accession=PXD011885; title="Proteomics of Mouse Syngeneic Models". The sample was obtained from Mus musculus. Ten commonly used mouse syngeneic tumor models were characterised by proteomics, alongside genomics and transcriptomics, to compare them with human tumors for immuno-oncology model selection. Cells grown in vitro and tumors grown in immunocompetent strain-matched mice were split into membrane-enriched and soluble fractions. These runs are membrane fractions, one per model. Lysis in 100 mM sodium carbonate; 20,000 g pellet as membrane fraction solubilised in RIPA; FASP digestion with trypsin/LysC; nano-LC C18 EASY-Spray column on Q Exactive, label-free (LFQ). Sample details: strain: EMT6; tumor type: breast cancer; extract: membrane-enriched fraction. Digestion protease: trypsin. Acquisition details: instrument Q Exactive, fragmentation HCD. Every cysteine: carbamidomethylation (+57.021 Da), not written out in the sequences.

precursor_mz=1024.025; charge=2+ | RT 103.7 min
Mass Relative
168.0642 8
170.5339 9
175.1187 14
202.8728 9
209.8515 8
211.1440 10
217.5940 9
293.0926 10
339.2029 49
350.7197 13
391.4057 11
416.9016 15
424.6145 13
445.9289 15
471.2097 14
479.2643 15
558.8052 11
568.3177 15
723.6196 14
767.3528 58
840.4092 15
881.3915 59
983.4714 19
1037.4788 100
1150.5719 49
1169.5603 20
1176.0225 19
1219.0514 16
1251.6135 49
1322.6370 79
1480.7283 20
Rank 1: DIPLQSAATLGVNPCTAYR, probability 90%
Molecular formula: C88H143N25O29S
Calculated monoisotopic mass: 2046.0204 Da
Backbone bonds with an ion: 8 of 18
From protein: Enoyl-[acyl-carrier-protein] reductase, mitochondrial (Mecr, Q9DCS3)
Residues: 155-173
Protein's organism: Mus musculus
Measured neutral mass: 2046.035 Da
Peak labels: 175.1187 = y1, 211.1440 = internal IP, 339.2029 = internal PLQ, 767.3528 = y6, 881.3915 = y7, 1037.4788 = y9, 1150.5719 = y10, 1251.6135 = y11, 1322.6370 = y12, 1480.7283 = y14